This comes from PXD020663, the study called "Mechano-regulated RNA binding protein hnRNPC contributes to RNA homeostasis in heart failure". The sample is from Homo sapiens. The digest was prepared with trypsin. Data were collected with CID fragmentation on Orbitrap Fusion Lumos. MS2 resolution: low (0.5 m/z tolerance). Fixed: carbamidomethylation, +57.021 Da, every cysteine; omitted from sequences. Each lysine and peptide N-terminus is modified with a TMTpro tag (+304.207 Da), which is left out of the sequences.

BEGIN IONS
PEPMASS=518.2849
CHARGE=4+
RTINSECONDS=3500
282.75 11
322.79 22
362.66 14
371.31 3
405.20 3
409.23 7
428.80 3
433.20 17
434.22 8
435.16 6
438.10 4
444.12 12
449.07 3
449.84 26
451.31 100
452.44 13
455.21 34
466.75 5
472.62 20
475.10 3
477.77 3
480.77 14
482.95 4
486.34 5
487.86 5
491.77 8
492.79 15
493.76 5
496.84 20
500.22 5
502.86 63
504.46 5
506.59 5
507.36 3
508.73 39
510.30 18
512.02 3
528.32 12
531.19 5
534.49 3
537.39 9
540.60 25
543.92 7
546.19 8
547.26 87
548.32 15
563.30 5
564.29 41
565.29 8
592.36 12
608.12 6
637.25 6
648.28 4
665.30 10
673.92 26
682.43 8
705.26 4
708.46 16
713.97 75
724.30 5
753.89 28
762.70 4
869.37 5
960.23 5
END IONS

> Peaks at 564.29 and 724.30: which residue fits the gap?
The difference is 160.01, which corresponds to cysteine (C) with carbamidomethylation, residue mass 160.03.

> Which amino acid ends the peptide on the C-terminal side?
That is lysine (K).

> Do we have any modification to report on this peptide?
No.

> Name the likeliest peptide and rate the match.
ELPPDQAQYCIK
Conf.: almost certain

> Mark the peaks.
  451.31 y1
  564.29 y2
  282.75 y2++
  724.30 y3
  362.66 y3++
  508.73 y5++
  543.92 y6++
  665.30 y8++
  713.97 y9++
  547.26 b2
  322.79 b3++
  492.79 b6++
  528.32 b7++
  592.36 b8++
  673.92 b9++
  433.20 y1-H2O
  452.44 y1 isotope
  548.32 b2 isotope
  565.29 y2 isotope